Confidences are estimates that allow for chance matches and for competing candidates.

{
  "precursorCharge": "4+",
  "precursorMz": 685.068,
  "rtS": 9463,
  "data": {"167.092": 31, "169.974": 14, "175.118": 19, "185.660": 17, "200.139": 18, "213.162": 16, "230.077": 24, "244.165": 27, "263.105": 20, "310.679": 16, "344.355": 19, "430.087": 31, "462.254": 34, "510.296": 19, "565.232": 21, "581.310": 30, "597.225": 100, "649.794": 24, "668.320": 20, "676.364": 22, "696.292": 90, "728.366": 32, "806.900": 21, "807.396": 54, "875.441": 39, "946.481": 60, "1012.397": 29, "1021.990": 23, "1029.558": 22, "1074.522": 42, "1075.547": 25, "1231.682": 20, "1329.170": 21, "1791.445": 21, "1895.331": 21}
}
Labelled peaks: y2 at 244.17 | y5 at 581.31 | y6 at 728.37 | y7 at 875.44 | y8 at 946.48 | y9 at 1074.52 | y13²⁺ at 806.90 | b5 at 597.23 | b6 at 696.29 | b9 at 1012.40 | a1 at 167.09 | internal ND at 230.08
Putative peptide: [Carbamidomethyl]-HDETGVSNDLYDFLQAFFAEHPK (0.25); or H[Carbamidomethyl]DETGVSNDLYDFLQAFFAEHPK (0.10)
Neutral mass: 2736.243 Da

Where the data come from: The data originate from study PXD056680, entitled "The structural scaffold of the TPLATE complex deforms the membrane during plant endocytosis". Organism of origin: Arabidopsis thaliana. Enzyme: trypsin.